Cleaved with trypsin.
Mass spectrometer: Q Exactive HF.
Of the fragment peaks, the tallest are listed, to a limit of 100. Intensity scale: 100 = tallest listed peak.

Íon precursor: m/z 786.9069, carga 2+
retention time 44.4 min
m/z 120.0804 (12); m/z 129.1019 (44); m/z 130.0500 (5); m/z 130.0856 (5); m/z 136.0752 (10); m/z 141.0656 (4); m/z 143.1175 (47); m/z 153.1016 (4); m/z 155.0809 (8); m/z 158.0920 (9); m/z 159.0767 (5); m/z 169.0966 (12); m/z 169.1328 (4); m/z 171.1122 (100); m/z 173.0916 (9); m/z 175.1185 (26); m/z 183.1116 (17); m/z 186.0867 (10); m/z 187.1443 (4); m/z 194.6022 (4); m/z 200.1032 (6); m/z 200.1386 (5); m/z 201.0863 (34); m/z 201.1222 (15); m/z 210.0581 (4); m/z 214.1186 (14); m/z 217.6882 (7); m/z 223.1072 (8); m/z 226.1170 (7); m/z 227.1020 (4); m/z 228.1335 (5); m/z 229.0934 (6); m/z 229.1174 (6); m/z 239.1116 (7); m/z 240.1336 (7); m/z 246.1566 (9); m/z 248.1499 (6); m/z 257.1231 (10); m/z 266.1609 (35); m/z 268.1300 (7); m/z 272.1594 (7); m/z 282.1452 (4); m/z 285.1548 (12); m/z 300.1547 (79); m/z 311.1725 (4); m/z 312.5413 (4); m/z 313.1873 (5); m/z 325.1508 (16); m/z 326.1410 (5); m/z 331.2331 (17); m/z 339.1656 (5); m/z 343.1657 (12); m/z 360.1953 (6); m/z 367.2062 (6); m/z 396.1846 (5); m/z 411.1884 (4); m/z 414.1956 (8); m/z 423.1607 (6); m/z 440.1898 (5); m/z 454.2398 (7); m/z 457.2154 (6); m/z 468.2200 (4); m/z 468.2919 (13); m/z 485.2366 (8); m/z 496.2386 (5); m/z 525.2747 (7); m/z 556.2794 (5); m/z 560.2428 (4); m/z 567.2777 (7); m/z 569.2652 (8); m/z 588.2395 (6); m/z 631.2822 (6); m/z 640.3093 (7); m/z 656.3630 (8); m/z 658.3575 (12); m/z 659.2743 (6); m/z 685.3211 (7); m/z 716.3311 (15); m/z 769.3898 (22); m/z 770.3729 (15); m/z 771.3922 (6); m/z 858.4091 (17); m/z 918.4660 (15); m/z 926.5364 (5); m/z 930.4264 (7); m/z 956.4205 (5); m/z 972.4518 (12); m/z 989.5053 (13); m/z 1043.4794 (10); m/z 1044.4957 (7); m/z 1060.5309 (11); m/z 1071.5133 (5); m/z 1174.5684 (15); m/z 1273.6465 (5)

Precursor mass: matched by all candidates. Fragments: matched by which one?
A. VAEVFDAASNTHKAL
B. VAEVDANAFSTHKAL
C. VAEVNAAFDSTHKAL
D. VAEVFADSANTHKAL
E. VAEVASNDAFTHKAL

It's C: VAEVNAAFDSTHKAL.

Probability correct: 99%
What each peak is: immonium F = 120.0804, a2+ = 143.1175, b2-H2O+ = 153.1016, b2+ = 171.1122, int NAA = 257.1231, a3+ = 272.1594, b3-H2O+ = 282.1452, int VNA = 285.1548, b3+ = 300.1547, y3+ = 331.2331, int THK = 367.2062, int AEVN = 414.1956, int STHK = 454.2398, y4+ = 468.2919, b5-NH3+ = 496.2386, b6-NH3+ = 567.2777, y6+ = 656.3630, y7+ = 771.3922, y8+ = 918.4660, y9+ = 989.5053, y10+ = 1060.5309, y11+ = 1174.5684, y12+ = 1273.6465